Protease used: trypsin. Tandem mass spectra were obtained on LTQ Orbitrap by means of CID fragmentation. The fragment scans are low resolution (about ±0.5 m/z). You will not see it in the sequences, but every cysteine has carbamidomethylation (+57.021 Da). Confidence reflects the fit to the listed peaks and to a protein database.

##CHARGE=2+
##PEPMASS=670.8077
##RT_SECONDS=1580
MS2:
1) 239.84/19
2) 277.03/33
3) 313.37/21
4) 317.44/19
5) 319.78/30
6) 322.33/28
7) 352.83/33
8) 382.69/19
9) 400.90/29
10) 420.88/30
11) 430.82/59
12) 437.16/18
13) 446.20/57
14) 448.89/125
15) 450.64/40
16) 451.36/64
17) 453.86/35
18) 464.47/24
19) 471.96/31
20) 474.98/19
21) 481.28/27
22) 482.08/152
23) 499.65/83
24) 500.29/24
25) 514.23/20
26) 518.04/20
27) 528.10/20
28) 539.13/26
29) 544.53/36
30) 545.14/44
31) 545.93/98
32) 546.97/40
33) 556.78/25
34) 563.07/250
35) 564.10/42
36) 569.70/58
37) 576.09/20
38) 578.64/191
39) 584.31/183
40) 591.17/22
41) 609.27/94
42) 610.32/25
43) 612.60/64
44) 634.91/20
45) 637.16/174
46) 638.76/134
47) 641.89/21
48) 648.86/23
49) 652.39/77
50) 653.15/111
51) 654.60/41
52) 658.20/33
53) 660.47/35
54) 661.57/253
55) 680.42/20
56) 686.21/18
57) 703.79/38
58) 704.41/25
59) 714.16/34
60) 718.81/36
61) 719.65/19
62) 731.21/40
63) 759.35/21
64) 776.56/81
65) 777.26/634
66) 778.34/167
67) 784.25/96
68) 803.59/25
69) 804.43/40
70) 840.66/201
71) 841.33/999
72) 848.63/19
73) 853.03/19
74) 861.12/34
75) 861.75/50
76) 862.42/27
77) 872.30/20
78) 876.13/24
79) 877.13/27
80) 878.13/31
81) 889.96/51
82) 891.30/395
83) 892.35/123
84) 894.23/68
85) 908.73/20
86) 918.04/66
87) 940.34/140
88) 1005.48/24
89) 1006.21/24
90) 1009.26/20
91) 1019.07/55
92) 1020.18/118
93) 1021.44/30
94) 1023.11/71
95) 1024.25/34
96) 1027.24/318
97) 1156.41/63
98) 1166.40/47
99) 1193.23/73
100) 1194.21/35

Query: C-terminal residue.
Arginine [R].

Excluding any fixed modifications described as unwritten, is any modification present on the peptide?
Yes, oxidation on M7 and oxidation on M10.

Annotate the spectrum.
{"y4": 637.16, "y5": 784.25, "y6": 841.33, "y7": 940.34, "y8": 1027.24, "y9": 1156.41, "y9++": 578.64, "b5": 500.29, "b7": 704.41, "b10": 1166.40, "b5-H2O": 482.08, "b6-H2O": 539.13, "b8-H2O": 872.30, "precursor-H2O++": 661.57}

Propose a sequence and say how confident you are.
{"ALESVGM[+15.9949]WEM[+15.9949]R": "99%"}

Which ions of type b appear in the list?
b5, b7 and b10.

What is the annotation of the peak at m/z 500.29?
m/z 500.29 is due to b5, that is, the first 5 residues (ALESV), charge 1+.

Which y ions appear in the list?
y4, y5, y6, y7, y8 and y9.